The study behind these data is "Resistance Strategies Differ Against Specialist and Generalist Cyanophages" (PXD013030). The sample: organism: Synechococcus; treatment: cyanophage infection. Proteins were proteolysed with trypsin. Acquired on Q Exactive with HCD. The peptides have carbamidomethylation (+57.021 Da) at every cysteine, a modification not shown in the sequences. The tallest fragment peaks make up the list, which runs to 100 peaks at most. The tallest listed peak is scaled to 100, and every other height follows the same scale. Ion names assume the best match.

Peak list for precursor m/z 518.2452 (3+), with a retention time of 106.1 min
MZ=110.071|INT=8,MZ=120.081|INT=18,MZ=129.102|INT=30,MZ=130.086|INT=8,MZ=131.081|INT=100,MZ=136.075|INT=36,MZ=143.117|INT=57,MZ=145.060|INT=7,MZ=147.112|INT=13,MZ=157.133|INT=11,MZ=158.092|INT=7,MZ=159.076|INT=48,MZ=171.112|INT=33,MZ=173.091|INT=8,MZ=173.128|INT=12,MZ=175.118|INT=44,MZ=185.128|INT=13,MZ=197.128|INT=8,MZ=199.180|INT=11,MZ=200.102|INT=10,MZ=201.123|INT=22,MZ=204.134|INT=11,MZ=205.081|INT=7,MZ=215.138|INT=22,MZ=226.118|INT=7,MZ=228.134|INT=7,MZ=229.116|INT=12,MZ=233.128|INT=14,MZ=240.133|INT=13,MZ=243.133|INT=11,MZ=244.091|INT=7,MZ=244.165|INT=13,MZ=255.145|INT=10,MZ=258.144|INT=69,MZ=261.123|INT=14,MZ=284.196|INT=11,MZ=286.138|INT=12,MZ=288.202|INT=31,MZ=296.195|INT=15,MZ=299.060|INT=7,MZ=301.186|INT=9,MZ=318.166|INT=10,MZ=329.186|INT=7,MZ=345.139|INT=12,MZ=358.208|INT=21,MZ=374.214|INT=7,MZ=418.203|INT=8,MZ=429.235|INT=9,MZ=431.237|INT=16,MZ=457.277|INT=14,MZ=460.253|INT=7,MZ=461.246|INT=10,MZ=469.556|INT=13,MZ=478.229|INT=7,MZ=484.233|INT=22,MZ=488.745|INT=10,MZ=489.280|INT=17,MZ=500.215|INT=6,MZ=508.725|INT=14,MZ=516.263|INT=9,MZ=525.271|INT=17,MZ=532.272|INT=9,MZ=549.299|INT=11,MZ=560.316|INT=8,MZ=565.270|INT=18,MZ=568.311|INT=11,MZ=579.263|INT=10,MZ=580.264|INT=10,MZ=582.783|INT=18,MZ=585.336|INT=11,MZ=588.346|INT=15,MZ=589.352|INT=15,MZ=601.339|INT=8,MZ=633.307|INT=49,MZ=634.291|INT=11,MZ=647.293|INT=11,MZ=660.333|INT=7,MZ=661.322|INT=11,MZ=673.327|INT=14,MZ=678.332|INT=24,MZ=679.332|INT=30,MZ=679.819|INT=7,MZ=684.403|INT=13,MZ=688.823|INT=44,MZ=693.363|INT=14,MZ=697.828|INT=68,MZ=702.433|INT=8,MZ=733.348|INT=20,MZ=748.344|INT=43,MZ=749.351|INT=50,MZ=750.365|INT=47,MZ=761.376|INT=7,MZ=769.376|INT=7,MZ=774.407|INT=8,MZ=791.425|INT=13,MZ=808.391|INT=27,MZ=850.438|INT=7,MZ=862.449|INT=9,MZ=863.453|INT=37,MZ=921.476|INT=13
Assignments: y1 (175.118), y3 (418.203), y4 (565.270), y5 (693.363), y6 (808.391), y7 (921.476), y7²⁺ (461.246), y8²⁺ (525.271), y9²⁺ (582.783), y10²⁺ (633.307), y11²⁺ (697.828), y12²⁺ (733.348), b2 (159.076), y1-NH3 (158.092), y8-H2O²⁺ (516.263), y11-H2O²⁺ (688.823), a2 (131.081), int. TDQ (345.139), F immonium (120.081)
ID: SAETDQIDKFNER
Probability: 0.99
Other possibilities: -
Formula: C64H101N19O26
Calculated monoisotopic mass: 1551.7165 Da
Mass error: -1.8 ppm
Cleavages seen: 11 of 12
Precursor neutral mass: 1551.714 Da
Residues whose order the peaks leave open: N11-E12